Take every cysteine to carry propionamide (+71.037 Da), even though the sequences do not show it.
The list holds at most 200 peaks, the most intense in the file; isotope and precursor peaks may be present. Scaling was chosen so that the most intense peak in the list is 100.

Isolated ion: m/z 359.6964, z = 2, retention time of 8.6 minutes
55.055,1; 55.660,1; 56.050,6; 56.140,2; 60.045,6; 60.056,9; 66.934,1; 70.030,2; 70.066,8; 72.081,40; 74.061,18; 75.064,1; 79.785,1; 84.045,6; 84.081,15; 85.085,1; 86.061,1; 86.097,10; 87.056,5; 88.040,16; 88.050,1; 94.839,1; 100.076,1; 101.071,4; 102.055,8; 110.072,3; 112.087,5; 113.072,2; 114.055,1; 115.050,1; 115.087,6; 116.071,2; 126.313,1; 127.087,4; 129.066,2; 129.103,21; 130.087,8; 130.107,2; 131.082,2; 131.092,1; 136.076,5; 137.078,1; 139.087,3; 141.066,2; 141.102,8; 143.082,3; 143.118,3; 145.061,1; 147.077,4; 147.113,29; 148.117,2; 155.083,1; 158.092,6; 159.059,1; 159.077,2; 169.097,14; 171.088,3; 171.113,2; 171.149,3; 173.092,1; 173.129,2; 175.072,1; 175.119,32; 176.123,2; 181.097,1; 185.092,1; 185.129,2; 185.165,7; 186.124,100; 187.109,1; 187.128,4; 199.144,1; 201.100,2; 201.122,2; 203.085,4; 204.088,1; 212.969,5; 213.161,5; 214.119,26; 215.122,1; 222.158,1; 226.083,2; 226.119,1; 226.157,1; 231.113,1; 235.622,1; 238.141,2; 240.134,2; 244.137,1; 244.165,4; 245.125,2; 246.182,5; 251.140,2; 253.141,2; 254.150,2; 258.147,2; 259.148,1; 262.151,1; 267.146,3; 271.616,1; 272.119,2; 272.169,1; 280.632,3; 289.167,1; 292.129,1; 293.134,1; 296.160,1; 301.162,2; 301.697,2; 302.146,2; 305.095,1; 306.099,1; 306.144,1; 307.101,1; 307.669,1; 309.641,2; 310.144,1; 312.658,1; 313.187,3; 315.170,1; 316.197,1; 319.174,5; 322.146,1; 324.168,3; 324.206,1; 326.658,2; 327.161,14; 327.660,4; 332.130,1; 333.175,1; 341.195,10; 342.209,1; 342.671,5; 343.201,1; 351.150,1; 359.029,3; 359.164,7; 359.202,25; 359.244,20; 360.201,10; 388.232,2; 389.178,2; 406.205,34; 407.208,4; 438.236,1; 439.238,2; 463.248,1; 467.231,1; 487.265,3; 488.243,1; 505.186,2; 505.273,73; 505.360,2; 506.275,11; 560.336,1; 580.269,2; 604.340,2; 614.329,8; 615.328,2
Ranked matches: {"NVVSGSR": "99%"}
PTMs: none; Chemical formula: C28H51N11O11; Monoisotopic mass: 717.3770 Da; Precursor error: +1.8 ppm; Share of listed intensity explained: 46%; Bond coverage: 6 of 6; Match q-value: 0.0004; Observed mass: 717.378 Da; Order not fixed by the main ion series: none
Fragment assignments:
Imm-S	60.045
Imm-V	72.081
a1	87.056
Imm-R-NH3	112.087
int. SG	145.061
y1-NH3	158.092
int. VS-H2O	169.097
int. VV-CO	171.149
y1	175.119
y1 M+1	176.123
a2	186.124
int. VS	187.109
a2 M+1	187.128
int. VV	199.144
b2	214.119
b2 M+1	215.122
y2-NH3	245.125
y5 2+	253.141
y2	262.151
b3-NH3	296.160
y3-H2O	301.162
y3-NH3	302.146
b3	313.187
y3	319.174
int. VVSG	343.201
y4-NH3	389.178
y4	406.205
y4 M+1	407.208
y5-H2O	487.265
y5-NH3	488.243
y5	505.273
y5 M+1	506.275
y6	604.340

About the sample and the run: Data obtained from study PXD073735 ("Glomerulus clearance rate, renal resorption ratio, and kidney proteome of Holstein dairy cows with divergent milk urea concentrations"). Species: Bos taurus. Enzymatic digestion was performed using trypsin. MS used: Q Exactive HF.